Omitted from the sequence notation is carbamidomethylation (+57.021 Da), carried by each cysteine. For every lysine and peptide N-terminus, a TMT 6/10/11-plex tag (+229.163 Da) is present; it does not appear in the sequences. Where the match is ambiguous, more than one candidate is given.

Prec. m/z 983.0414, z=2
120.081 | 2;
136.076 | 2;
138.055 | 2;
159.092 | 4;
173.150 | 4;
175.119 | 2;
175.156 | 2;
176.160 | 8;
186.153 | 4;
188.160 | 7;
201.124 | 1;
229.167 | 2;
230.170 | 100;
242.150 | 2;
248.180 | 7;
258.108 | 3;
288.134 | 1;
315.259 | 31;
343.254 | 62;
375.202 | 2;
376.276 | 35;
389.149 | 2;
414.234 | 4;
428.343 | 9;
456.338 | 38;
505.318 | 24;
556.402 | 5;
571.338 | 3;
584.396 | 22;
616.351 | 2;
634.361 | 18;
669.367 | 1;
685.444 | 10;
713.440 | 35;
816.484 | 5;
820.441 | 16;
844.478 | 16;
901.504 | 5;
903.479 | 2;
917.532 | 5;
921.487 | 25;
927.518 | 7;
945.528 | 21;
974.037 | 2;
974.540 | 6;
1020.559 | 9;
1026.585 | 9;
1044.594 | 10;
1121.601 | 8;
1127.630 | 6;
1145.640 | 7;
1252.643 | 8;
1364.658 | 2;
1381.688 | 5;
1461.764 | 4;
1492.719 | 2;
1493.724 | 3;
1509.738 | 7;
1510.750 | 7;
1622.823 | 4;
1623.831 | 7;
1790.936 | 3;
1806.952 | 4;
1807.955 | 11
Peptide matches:
- LIQEMTVTWEEK: 99%
PTMs: only the fixed ones | Chemical formula: C83[13C]8H147N17[15N]2O26S | Calculated mass: 1964.0694 Da | Precursor error: -0.6 ppm | Intensity explained: 87% | Cleavages seen: 11 of 11 | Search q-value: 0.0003 | From protein: Kinesin-like protein KIF13B (KIF13B, Q9NQT8) | Residues: 403-414 | Organism: Homo sapiens | Observed mass: 1964.068 Da | Order not shown by the fragments: none
Identified fragments:
cleaved tag	230.170
b1	343.254
b2	456.338
y1	376.276
b4	713.440
a1	315.259
y5	921.487
y2	505.318
b3	584.396
b6	945.528
y3	634.361
b5	844.478
y4	820.441
b7	1044.594
a4	685.444
a2	428.343
b7-H2O	1026.585
y6	1020.559
y8	1252.643
y7	1121.601
b6-H2O	927.518
y11+i	1623.831
y10+i	1510.750
y10	1509.738
b8	1145.640
b8-H2O	1127.630
a6	917.532
y9	1381.688
a3	556.402
a5	816.484
y11	1622.823
immonium W	159.092
internal-QE	258.108
y3-H2O	616.351
prec-H2O²⁺	974.037
y9-NH3	1364.658
y10-NH3	1492.719
internal-IQ	242.150
internal-QEM	389.149
y5-H2O	903.479
internal-TV	201.124
internal-TW	288.134

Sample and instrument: Source organism: Homo sapiens. The sample: material: lung tissue; clinical group: never-smoker lung adenocarcinoma without EGFR or ALK alteration; extract: tryptic peptides, high-pH reversed-phase fraction, global proteome; fraction: 22. Protein cleavage by trypsin. Fragmentation was carried out by HCD, with Q Exactive as the instrument.